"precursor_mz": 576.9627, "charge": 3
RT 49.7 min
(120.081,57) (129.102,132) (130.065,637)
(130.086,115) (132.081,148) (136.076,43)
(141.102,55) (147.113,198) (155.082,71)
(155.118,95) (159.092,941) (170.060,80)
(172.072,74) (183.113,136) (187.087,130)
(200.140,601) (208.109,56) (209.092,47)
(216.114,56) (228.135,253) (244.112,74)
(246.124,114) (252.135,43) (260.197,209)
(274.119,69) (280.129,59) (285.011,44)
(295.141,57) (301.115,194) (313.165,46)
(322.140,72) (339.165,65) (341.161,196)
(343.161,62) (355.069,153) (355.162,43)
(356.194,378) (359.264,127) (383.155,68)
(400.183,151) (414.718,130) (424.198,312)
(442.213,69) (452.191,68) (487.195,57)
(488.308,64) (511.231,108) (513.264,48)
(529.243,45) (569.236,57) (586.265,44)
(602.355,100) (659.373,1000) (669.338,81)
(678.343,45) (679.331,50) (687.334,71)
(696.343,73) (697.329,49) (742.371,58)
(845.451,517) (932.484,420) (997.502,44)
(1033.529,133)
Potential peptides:
1) NLQPGWTSWGNEVLK	99%
Modified residues: none
Molecular formula: C79H117N21O23
Theoretical neutral mass: 1727.8631 Da
Precursor error: +1.8 ppm
Intensity explained: 67%
Taxon: Homo sapiens
Neutral mass: 1727.866 Da
Order taken from the database: N1-L2, P4-W6
Fragment annotation: 129.10 -> y1-18; 130.09 -> y1-17; 147.11 -> y1; 155.08 -> internal-PG; 159.09 -> imm(W); 172.07 -> internal-GN; 200.14 -> a2; 228.14 -> b2; 246.12 -> internal-SW-28; 260.20 -> y2; 274.12 -> internal-SW; 301.12 -> internal-GNE; 339.17 -> b3-17; 341.16 -> internal-PGW; 343.16 -> internal-NEV; 356.19 -> b3; 359.26 -> y3; 400.18 -> internal-GNEV; 414.72 -> y7-17(2+); 487.20 -> internal-WGNE; 488.31 -> y4; 529.24 -> internal-PGWTS; 602.36 -> y5; 659.37 -> y6; 678.34 -> b6-18; 696.34 -> b6; 742.37 -> y13-18(2+); 845.45 -> y7; 932.48 -> y8; 1033.53 -> y9

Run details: The sample is from Homo sapiens. Protein digestion was performed with trypsin. These are HCD spectra.